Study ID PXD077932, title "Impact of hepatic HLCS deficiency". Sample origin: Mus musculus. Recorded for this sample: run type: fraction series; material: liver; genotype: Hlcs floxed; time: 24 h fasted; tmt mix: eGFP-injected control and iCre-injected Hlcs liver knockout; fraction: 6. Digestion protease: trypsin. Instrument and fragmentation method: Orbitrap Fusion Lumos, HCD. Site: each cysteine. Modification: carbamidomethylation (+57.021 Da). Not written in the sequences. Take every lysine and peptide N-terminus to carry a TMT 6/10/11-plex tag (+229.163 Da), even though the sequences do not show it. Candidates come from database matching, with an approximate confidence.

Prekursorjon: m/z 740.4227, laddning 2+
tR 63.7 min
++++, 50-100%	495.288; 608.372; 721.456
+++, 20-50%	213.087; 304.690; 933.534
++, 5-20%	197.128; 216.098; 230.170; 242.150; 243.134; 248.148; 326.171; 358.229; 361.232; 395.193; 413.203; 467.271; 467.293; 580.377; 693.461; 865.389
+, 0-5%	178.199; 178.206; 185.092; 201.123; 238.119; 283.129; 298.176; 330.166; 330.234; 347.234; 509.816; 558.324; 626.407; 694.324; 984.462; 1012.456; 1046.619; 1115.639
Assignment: QHLLPDLSSQL, secure, 99%
Monoisotopic mass: 1478.8296 Da | Explained intensity: 81% | Organism: Mus musculus
Labelled peaks: b1 +Q at 358.229, b2 +H at 495.288, b3 +L at 608.372, b4 +L at 721.456, b6 +PD at 933.534, b6²⁺ at 467.271, b7 +L at 1046.619, y2-H2O at 242.150, y2-NH3 at 243.134, y3-NH3 at 330.166, b8-H2O at 1115.639, b8-H2O²⁺ at 558.324, a1 at 330.234, a2 at 467.293, a3 at 580.377, a4 at 693.461, PD-CO internal at 185.092, LS internal at 201.123, PD internal at 213.087, SQ internal at 216.098, LPD internal at 326.171, PDLS internal at 413.203, intact tag at 230.170